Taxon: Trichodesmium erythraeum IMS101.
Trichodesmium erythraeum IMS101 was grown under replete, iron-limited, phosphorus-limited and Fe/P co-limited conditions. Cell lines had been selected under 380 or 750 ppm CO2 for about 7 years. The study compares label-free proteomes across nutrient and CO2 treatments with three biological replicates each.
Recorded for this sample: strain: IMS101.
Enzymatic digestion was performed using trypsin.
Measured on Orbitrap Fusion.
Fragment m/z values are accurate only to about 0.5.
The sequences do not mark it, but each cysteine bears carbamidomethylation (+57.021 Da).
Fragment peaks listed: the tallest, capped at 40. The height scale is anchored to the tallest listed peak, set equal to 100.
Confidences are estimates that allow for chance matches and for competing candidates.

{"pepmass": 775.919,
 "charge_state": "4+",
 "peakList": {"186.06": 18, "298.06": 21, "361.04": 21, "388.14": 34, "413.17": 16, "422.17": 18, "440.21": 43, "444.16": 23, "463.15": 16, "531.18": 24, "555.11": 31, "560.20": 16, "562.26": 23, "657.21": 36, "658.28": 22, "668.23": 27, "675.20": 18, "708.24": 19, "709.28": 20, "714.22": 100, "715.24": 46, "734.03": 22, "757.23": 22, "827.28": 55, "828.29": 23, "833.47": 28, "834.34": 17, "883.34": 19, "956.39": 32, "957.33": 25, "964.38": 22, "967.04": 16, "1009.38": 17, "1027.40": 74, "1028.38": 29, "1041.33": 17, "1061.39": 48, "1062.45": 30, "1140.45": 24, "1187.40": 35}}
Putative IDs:
#1 AAFHQISQPYVDKNTLILPMSALVASGTK: very likely
Modified residues: none
Elemental formula: C140H226N36O41S
Monoisotopic mass: 3099.6427 Da
Share of listed intensity explained: 26%
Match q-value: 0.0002
Organism: Trichodesmium erythraeum
Observed mass: 3099.647 Da
Residues whose order the peaks leave open: A1-Q5, S7-Q8, P9-L18, S21-A22, A25-K29
Labelled peaks: 463.15 [y5], 531.18 [y11^2+], 555.11 [b5], 562.26 [y6], 668.23 [b6], 675.20 [y7], 833.47 [y9], 834.34 [y9 13C], 883.34 [b8], 964.38 [y10], 1061.39 [y11], 1062.45 [y11 13C]